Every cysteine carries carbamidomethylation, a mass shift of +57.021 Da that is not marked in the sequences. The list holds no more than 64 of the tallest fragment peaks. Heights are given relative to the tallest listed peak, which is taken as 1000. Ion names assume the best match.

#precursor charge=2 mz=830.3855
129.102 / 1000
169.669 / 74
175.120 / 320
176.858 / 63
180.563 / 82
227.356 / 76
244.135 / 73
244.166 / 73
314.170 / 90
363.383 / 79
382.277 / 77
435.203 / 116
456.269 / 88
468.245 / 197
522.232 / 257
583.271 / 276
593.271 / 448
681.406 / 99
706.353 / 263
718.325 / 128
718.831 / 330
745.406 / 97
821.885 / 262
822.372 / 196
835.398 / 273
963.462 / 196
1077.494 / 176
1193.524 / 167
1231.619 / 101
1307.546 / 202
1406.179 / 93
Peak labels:
175.120 y1
314.170 internal EIA
435.203 y3
468.245 b4
522.232 y4
583.271 b5
593.271 y5
706.353 y6
718.325 y12 2+
821.885 parent-NH3 2+
835.398 y7
963.462 y8
1077.494 y9
1307.546 y11
Peptide candidates:
1. (pyro)-QIKDDNQEIASMER - high, 99%
Modified residues: cyclisation to pyroglutamate on the N-terminus
Molecular formula: C67H110N20O27S
Calculated mass: 1658.7570 Da
Explained intensity: 54%
Residues whose order the peaks leave open: Q1-I2, M12-E13

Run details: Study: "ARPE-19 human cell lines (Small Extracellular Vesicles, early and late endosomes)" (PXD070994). Derived from Homo sapiens. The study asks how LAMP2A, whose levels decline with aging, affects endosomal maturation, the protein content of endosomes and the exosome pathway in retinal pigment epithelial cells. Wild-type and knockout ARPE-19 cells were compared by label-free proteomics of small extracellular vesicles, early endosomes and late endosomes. The sample: strain: ARPE-19; material: small extracellular vesicles. Digestion protease: trypsin. What were the spectra measured on? Q Exactive HF.